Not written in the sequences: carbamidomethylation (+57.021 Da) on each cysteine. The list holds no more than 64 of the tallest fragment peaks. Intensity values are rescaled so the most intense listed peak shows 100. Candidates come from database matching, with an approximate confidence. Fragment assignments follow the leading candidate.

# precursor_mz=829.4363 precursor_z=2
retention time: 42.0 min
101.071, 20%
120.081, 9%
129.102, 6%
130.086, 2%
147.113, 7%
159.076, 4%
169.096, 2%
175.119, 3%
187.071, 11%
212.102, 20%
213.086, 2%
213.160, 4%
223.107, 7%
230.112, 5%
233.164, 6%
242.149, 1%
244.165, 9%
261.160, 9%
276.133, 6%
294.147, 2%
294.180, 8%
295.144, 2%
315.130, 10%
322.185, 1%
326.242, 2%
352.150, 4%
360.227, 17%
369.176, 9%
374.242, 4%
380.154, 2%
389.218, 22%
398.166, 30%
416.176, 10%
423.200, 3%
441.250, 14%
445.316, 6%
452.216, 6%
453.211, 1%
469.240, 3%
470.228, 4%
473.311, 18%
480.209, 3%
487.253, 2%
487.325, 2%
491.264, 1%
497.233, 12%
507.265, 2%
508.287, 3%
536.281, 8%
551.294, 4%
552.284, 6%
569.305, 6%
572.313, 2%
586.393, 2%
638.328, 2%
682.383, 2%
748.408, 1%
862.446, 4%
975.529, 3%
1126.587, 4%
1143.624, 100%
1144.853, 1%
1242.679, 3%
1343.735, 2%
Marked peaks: 101.071 = imm Q, 120.081 = imm F, 159.076 = a2, 169.096 = internal PA, 175.119 = y1, 187.071 = b2, 212.102 = internal QT-H2O, 230.112 = internal QT, 242.149 = internal LQ, 315.130 = b3, 322.185 = y2, 398.166 = b4-H2O, 416.176 = b4, 497.233 = b5-H2O, 507.265 = y4, 572.313 = y10++, 748.408 = y6, 862.446 = y7, 975.529 = y8, 1126.587 = y10-NH3, 1143.624 = y10, 1242.679 = y11, 1343.735 = y12
Best match: GEQTVPALNLQNAFR
Certainty: 99%
Formula: C72H116N22O23
Bond coverage: 10 of 14
Organism: Homo sapiens
Precursor neutral mass: 1656.858 Da
Order not fixed by the main ion series: G1-E2, P6-A7, L10-Q11, N12-A13

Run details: The sample was taken from Homo sapiens. Sample conditions: run type: fraction series; strain: HCCLM3; material: cells; health: hepatocellular carcinoma; method: Q Exactive, data-dependent LC-MS/MS. How were the ions fragmented? By HCD.